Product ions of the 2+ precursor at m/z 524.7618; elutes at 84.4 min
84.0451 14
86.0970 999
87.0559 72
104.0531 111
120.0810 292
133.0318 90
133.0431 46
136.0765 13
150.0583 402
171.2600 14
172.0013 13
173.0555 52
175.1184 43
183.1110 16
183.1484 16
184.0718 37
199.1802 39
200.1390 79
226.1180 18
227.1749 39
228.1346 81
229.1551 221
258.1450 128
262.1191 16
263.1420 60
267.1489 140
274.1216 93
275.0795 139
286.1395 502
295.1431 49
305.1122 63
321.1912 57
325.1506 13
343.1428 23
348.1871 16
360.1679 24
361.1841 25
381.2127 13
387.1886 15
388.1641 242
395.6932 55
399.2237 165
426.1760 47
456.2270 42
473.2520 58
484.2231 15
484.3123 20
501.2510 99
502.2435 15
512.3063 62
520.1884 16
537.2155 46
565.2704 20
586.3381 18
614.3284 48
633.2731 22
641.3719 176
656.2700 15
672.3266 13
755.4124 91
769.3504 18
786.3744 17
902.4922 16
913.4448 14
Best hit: DGIILC(cam)NLM
P(correct): 0.99
Modified residues: carbamidomethylation on C6 | Theoretical neutral mass: 1047.5093 Da | Precursor mass error: -0.2 ppm | Intensity explained: 66% | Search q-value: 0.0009 | Residues whose order the peaks leave open: D1-G2, C6-N7
Assigned peaks: 86.0970 is immonium L/I | 286.1395 is b3 | 150.0583 is y1 | 388.1641 is internal LC(cam)N | 399.2237 is b4 | 275.0795 is internal C(cam)N | 258.1450 is a3 | 104.0531 is immonium M | 501.2510 is internal ILC(cam)N | 274.1216 is internal LC(cam) | 228.1346 is internal NL | 200.1390 is internal NL-CO | 87.0559 is immonium N | 512.3063 is b5 | 263.1420 is y2 | 173.0555 is b2 | 537.2155 is y4 | 133.0431 is immonium C(cam) | 199.1802 is internal II-CO | 227.1749 is internal II | 633.2731 is y5-NH3 | 484.3123 is a5 | 769.3504 is b7-NH3 | 786.3744 is b7 | 520.1884 is y4-NH3 | 381.2127 is b4-H2O

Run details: organism=Psylliodes chrysocephalus. Recorded for this sample: material: whole body, adult females (pool of 4). Proteins were subjected to digestion with trypsin. MS2 spectra: HCD, acquired on Q Exactive.